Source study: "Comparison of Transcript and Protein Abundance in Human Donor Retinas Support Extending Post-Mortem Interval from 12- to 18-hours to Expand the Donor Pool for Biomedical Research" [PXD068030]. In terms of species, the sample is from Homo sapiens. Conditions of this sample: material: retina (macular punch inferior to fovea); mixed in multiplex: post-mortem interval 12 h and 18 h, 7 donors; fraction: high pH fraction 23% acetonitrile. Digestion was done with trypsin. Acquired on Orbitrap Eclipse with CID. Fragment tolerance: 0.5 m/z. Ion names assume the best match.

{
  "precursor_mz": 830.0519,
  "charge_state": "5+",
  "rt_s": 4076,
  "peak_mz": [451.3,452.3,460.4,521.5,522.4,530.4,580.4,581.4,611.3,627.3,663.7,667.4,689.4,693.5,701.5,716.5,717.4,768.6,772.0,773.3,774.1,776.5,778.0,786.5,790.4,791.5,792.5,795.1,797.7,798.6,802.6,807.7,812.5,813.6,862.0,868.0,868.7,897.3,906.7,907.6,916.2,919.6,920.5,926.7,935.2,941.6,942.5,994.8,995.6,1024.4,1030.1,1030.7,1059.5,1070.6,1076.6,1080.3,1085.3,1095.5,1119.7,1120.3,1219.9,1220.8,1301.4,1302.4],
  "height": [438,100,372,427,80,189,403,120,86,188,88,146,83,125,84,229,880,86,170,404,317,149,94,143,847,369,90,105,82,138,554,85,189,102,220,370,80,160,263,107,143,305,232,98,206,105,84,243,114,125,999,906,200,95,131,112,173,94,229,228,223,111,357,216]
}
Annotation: {"451.3": "y1 +K(+304.21)", "580.4": "y2 +E", "693.5": "y3 +L", "919.6": "y5 +PE", "460.4": "y5++", "1080.3": "y18++", "916.2": "y21+++ +GPK(+304.21)", "935.2": "y22+++ +G", "1030.1": "y25+++ +PTS", "790.4": "b5", "1059.5": "b8 +PTA", "994.8": "b15++", "1301.4": "b22++", "452.3": "y1 iso1", "581.4": "y2 iso1", "791.5": "b5 iso1"}
ID: (+304.21)-SDSPVPTAPTSGGPK(+304.21)PSTASAVPELATDPELEK(+304.21)
Match confidence: very likely
Close rivals: none close
Modified residues: a TMTpro tag on the N-terminus, a TMTpro tag on K15 and a TMTpro tag on K33; Chemical formula: C163[13C]21H300N38[15N]6O62; Calculated mass: 4145.2201 Da; Precursor error: +0.7 ppm; Intensity explained: 36%; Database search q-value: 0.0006; Source protein: N(6)-adenosine-methyltransferase catalytic subunit METTL3 (METTL3, Q86U44); Position in protein: 48-80